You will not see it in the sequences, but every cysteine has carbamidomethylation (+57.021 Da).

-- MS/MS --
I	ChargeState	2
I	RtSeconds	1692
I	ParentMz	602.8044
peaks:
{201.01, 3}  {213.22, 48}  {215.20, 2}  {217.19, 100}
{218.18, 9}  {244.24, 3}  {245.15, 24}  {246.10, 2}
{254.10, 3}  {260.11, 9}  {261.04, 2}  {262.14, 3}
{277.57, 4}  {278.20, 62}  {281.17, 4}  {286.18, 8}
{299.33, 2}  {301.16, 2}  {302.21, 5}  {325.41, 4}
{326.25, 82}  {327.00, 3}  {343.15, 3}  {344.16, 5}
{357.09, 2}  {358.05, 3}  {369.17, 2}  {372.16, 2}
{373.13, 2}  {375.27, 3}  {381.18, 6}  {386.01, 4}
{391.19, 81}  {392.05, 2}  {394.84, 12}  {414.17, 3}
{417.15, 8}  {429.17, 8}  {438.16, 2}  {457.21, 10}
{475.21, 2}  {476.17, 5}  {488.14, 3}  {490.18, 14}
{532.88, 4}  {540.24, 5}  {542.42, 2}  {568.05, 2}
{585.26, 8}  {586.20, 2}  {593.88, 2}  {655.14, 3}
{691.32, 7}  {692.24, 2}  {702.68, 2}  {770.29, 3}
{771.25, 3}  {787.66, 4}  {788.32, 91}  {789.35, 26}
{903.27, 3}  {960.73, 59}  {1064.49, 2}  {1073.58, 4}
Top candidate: MIGDPSQTISR (99%)
Modified residues: none; Molecular formula: C49H85N15O18S; Theoretical neutral mass: 1203.5918 Da; Precursor mass error: +2.1 ppm; Share of listed intensity explained: 44%; Backbone bonds with an ion: 8 of 10; Taxon: Bacillus subtilis; Specificity: one end was not made by the enzyme; Order not shown by the fragments: S6-Q7, S10-R11
Peak annotations:
mz,ion
217.19,a2
244.24,y2-H2O
245.15,b2
262.14,y2
302.21,b3
375.27,y3
394.84,y7^2
417.15,b4
476.17,y4
691.32,y6
692.24,y6 M+1
788.32,y7
789.35,y7 M+1
960.73,y9
1073.58,y10

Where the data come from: The biological source of the sample is Bacillus subtilis subsp. subtilis NCIB 3610 = ATCC 6051 = DSM 10. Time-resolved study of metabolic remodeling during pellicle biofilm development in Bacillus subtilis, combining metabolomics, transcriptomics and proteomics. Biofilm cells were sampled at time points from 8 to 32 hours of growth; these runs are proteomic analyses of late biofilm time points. Sample details: strain: NCIB 3610; material: pellicle biofilm cells; time: 28 h. Protease used: trypsin. Acquired with HCD fragmentation. Low-resolution MS/MS; allow 0.5 m/z on fragment masses.